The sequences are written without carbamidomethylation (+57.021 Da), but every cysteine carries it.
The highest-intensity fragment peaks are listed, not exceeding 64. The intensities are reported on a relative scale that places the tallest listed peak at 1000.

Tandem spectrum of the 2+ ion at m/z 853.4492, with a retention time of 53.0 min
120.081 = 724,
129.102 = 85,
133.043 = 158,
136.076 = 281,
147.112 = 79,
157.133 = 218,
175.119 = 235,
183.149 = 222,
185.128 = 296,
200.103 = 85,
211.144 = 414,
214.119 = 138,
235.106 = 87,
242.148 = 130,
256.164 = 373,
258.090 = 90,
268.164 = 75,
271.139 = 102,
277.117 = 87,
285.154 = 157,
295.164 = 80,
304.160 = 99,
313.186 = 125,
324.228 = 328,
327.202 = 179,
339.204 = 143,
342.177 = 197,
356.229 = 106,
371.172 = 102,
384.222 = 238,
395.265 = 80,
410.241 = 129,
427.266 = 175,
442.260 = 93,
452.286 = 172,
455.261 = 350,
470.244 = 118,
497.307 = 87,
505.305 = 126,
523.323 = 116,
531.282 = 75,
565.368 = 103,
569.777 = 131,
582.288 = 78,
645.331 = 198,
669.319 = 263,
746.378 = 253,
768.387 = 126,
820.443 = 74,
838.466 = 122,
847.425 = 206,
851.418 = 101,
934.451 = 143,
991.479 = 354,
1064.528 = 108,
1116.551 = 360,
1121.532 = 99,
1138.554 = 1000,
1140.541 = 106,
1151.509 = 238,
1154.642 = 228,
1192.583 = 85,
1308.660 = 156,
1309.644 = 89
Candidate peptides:
1. AIAAAGLPCLVSNSFSK (very high, 99%)
Modified residues: only the fixed ones | Molecular formula: C75H124N20O23S | Error: -1.8 ppm | Intensity explained: 47% | Bonds covered: 10 of 16 | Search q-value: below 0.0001 | Residues whose order the peaks leave open: A1-I2, P8-L10, N13-S16
Marked peaks:
120.081 = 724 [F immonium],
129.102 = 85 [y1-H2O],
133.043 = 158 [C(cam) immonium],
136.076 = 281 [?],
147.112 = 79 [y1],
157.133 = 218 [a2],
175.119 = 235 [?],
183.149 = 222 [?],
185.128 = 296 [b2],
200.103 = 85 [internal AAG],
211.144 = 414 [?],
214.119 = 138 [internal AAA],
235.106 = 87 [?],
242.148 = 130 [internal AGL],
256.164 = 373 [b3],
258.090 = 90 [?],
268.164 = 75 [internal GLP],
271.139 = 102 [internal AAAG],
277.117 = 87 [?],
285.154 = 157 [?],
295.164 = 80 [?],
304.160 = 99 [?],
313.186 = 125 [internal AAGL],
324.228 = 328 [?],
327.202 = 179 [b4],
339.204 = 143 [internal AGLP],
342.177 = 197 [?],
356.229 = 106 [?],
371.172 = 102 [internal LPC],
384.222 = 238 [?],
395.265 = 80 [?],
410.241 = 129 [?],
427.266 = 175 [a6],
442.260 = 93 [?],
452.286 = 172 [?],
455.261 = 350 [b6],
470.244 = 118 [internal PCLV],
497.307 = 87 [?],
505.305 = 126 [?],
523.323 = 116 [?],
531.282 = 75 [?],
565.368 = 103 [?],
569.777 = 131 [y10(2+)],
582.288 = 78 [y5],
645.331 = 198 [?],
669.319 = 263 [y6],
746.378 = 253 [?],
768.387 = 126 [y7],
820.443 = 74 [?],
838.466 = 122 [?],
847.425 = 206 [?],
851.418 = 101 [?],
934.451 = 143 [?],
991.479 = 354 [?],
1064.528 = 108 [?],
1116.551 = 360 [?],
1121.532 = 99 [y10-NH3],
1138.554 = 1000 [y10],
1140.541 = 106 [?],
1151.509 = 238 [?],
1154.642 = 228 [?],
1192.583 = 85 [?],
1308.660 = 156 [y12],
1309.644 = 89 [?]

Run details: Proteolysis: trypsin. MS/MS on Q Exactive, fragmentation by HCD.